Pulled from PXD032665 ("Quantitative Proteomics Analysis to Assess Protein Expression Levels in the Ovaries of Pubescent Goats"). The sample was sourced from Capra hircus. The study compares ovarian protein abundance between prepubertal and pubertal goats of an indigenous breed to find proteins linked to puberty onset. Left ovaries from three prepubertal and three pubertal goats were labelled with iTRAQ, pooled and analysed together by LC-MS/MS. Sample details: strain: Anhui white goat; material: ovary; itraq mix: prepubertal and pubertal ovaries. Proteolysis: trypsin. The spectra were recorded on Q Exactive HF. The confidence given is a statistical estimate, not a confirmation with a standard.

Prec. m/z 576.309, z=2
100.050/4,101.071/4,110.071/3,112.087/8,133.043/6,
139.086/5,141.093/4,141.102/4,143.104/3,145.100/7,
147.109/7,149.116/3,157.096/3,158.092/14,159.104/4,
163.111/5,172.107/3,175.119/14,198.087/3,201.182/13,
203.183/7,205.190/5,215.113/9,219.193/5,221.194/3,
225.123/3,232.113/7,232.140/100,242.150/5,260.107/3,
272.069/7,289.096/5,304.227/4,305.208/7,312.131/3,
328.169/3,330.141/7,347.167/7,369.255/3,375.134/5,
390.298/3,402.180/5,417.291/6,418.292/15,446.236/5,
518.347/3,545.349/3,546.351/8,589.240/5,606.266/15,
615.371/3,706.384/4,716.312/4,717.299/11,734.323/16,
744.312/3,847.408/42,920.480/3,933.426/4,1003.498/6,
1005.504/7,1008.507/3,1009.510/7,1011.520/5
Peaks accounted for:
y1	175.119
y2	232.140
y3	347.167
y4	446.236
y5	606.266
y6	734.323
b1	418.292
b2	546.351
b3	706.384
b5	920.480
y1-NH3	158.092
y2-NH3	215.113
y3-NH3	330.141
y5-NH3	589.240
y6-H2O	716.312
y6-NH3	717.299
a1	390.298
internal C(cam)V-CO	232.113
internal C(cam)V	260.107
internal QC(cam)	289.096
internal C(cam)VD	375.134
immonium Q	101.071
immonium R-NH3	112.087
immonium C(cam)	133.043
Sequence: (itraq8)-IQC(cam)VDGR, probability 99%
Formula: C40[13C]7H82N15[15N]O15S; Calculated mass: 1150.6071 Da; Backbone bonds with an ion: 6 of 6; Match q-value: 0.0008; Protein match: Complement factor H (CFH, A0A452FF76); Position in protein: 670-676; Order taken from the database: none